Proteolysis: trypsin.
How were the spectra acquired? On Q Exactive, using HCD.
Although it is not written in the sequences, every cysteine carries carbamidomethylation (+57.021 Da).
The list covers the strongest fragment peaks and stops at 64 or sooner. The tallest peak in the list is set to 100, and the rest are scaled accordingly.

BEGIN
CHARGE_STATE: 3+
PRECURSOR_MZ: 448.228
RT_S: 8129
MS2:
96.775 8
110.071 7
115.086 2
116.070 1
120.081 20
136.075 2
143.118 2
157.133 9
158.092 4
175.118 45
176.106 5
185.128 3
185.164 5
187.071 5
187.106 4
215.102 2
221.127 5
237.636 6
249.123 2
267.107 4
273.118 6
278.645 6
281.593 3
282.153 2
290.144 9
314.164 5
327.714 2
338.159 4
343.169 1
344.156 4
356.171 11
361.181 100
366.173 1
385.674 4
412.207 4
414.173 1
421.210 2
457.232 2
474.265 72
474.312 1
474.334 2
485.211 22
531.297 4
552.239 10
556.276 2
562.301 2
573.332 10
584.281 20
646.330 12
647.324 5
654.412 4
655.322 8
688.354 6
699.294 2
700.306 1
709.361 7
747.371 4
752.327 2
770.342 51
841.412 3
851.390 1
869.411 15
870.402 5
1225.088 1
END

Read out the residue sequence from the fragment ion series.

Precursor m/z 448.228 at 3+ works out to 1341.662 Da neutral mass.

y series, C-terminal residue first, counted from water plus a proton (19.018):
y1 175.118: +156.100 = R
y2 290.144: +115.026 = D
y3 361.181: +71.037 = A
y4 474.265: +113.084 = L/I
y5 573.332: +99.067 = V
y6 688.354: +115.022 = D
Delta (MH+ - last y): 654.32 = an unread stretch

Reading from the N-terminal end, the b series starts at a proton (1.007):
b(n) 356.171: +355.164 = an unread stretch
b(n) 485.211: +129.040 = E
b(n) 584.281: +99.070 = V
b(n) 655.322: +71.041 = A
b(n) 770.342: +115.020 = D
b(n) 869.411: +99.069 = V

From these steps alone: (355.164 Da)EVADVLADR. L is written for L/I.

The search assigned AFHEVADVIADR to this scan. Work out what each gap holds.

355.164 Da is AFH, whose residues add up to 355.164.
The whole peptide comes to 1341.668 Da, against 1341.662 measured.

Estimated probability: 0.99
Annotated peaks: 110.07 imm H, 120.08 imm F, 157.13 internal IA-CO, 158.09 y1-NH3, 175.12 y1, 185.13 internal IA, 187.07 internal AD, 187.11 internal DV-CO, 215.10 internal DV, 237.64 y4^2+, 267.11 internal HE, 273.12 y2-NH3, 290.14 y2, 338.16 b3-H2O, 343.17 y3-H2O, 344.16 y3-NH3, 356.17 b3, 361.18 y3, 366.17 internal HEV, 385.67 b7^2+, 414.17 internal FHE, 474.27 y4, 485.21 b4, 573.33 y5, 584.28 b5, 655.32 b6, 688.35 y6, 752.33 b7-H2O, 770.34 b7, 841.41 a8, 869.41 b8